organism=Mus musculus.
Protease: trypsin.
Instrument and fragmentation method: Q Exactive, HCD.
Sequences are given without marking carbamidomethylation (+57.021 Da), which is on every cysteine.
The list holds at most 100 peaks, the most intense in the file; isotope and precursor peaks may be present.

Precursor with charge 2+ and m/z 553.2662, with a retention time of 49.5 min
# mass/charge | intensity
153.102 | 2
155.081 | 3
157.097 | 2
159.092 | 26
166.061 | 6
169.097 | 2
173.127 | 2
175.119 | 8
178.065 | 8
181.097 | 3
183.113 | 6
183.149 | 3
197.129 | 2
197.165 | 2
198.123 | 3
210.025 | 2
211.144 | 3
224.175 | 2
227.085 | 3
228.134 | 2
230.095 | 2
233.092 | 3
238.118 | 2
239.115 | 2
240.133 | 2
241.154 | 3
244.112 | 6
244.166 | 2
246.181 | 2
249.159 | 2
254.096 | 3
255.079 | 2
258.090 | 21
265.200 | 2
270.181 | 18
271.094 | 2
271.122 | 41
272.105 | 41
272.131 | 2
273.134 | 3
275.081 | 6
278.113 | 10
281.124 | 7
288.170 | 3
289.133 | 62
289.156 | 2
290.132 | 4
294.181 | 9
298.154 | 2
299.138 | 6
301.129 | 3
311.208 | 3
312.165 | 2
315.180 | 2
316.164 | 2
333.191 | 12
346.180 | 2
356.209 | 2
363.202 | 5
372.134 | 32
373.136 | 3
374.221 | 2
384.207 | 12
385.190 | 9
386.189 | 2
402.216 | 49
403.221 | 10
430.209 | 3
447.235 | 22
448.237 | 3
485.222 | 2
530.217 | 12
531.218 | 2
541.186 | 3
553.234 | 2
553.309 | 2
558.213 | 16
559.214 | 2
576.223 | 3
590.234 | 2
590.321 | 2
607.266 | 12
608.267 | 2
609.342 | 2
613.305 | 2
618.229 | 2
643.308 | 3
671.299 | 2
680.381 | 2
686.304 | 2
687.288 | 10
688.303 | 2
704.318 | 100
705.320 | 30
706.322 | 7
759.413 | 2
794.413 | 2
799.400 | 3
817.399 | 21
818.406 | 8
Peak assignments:
333.191: y2 +WK
447.235: y3 +N
607.266: y4 +C
704.318: y5 +P
817.399: y6 +I
289.133: b2 +CK
402.216: b3 +I
315.180: y2-H2O
316.164: y2-NH3
430.209: y3-NH3
590.234: y4-NH3
687.288: y5-NH3
271.122: b2-H2O
272.105: b2-NH3
384.207: b3-H2O
385.190: b3-NH3
374.221: a3
183.149: internal IP-CO
211.144: internal IP
230.095: internal PC-CO
258.090: internal PC
273.134: internal NW-CO
275.081: internal CN
301.129: internal NW
372.134: internal PCN
558.213: internal PCNW
159.092: imm(W)
373.136: internal PCN+i
403.221: b3+i
448.237: y3+i
559.214: internal PCNW+i
608.267: y4+i
705.320: y5+i
706.322: y5+2i
818.406: y6+i
Top candidate: CKIPCNWK
Confidence: very strong, 99%
Theoretical neutral mass: 1104.5209 Da
Share of listed intensity explained: 72%
Backbone bonds with an ion: 5 of 7
Neutral mass: 1104.518 Da
Order taken from the database: C1-K2, W7-K8